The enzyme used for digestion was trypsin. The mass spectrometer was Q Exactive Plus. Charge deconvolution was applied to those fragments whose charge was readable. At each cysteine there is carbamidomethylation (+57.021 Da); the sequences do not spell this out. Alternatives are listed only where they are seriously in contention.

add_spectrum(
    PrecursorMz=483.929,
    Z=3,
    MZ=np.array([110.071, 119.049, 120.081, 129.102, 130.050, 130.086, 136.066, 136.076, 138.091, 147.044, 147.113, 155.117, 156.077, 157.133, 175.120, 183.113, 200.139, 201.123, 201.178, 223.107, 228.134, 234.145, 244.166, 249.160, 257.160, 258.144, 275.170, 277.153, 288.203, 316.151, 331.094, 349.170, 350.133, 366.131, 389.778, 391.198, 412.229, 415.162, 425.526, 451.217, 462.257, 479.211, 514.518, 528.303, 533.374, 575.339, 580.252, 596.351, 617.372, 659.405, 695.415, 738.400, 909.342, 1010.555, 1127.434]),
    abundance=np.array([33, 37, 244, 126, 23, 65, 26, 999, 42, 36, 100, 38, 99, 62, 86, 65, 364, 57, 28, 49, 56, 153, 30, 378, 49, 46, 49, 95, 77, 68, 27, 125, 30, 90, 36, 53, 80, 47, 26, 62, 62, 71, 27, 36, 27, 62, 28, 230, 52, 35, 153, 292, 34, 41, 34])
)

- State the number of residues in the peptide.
  The peptide is 12 residues long.

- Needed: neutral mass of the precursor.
  1448.765 Da, i.e. (m/z − 1.00728) × 3.

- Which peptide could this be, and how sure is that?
  YLYSDIVLAHQK, probability 0.99

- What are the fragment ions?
  immonium H (110.071), y1-H2O (129.102), y1-NH3 (130.086), immonium Y (136.076), y2++ (138.091), y1 (147.113), a2 (249.160), y2-H2O (257.160), y2-NH3 (258.144), y2 (275.170), b2 (277.153), internal SDI (316.151), internal YSD (366.131), y3 (412.229), internal LYSD (479.211), y5 (596.351), y6 (695.415), y9 (1010.555)

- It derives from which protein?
  Beta-mannosidase (SAMN05444388_12126, A0A1M5VZP1), residues 455 to 466.